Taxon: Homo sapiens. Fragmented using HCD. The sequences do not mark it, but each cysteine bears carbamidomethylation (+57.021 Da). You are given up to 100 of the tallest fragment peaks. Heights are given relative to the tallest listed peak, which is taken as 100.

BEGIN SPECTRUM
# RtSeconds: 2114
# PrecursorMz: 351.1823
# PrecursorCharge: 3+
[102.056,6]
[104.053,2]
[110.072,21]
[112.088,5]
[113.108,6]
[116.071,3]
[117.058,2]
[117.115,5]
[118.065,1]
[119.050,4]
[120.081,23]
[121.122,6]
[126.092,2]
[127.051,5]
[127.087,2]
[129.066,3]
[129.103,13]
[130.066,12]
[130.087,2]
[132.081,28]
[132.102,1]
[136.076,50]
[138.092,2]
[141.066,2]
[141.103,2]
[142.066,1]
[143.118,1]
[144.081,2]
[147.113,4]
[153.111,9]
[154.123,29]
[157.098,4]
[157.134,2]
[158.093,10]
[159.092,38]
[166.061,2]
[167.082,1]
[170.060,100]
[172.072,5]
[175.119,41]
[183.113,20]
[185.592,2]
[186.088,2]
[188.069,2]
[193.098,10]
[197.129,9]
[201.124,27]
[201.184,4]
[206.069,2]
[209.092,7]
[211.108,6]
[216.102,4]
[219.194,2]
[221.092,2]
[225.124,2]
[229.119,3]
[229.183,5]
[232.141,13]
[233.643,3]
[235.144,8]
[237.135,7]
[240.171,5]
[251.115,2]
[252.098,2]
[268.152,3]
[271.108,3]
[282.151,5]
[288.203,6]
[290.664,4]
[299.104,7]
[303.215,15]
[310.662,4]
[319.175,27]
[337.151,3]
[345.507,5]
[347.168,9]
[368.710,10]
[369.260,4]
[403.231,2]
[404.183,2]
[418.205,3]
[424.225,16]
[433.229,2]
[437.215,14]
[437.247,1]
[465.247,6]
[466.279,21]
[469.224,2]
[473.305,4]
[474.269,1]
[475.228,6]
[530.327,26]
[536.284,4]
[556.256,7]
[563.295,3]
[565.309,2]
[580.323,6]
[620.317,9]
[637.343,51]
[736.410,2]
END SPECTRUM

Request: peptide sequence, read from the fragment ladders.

The precursor has m/z 351.1823 and charge 3+, which gives a neutral mass of 1050.525 Da.

y series | from C-terminus | start H2O + H+ (19.018):
y1 175.119: +156.101 = R
y2 303.215: +128.096 = K
y3 466.279: +163.064 = Y
y4 580.323: +114.044 = N
y5 637.343: +57.020 = G
y6 736.410: +99.067 = V
Remaining mass between the last y ion and MH+: 315.12 = a gap that fits E + W (order open)

What the steps support is [315.12 Da]VGNYKR; they leave the rest open.

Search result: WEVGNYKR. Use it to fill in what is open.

315.12: WE, 315.122 by calculation
The peptide's calculated mass is 1050.525 Da.

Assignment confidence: 0.99
Peak labels:
ion	m/z
y1	175.119
y2	303.215
y3	466.279
y3^2+	233.643
y4	580.323
y4^2+	290.664
y5	637.343
y5^2+	319.175
y6	736.410
y6^2+	368.710
y7^2+	433.229
y1-NH3	158.093
y4-NH3	563.295
y4-NH3^2+	282.151
y5-NH3	620.317
y5-NH3^2+	310.662
y7-H2O^2+	424.225
p-NH3^3+	345.507
immonium E	102.056
immonium R-NH3	112.088
immonium Y	136.076
immonium W	159.092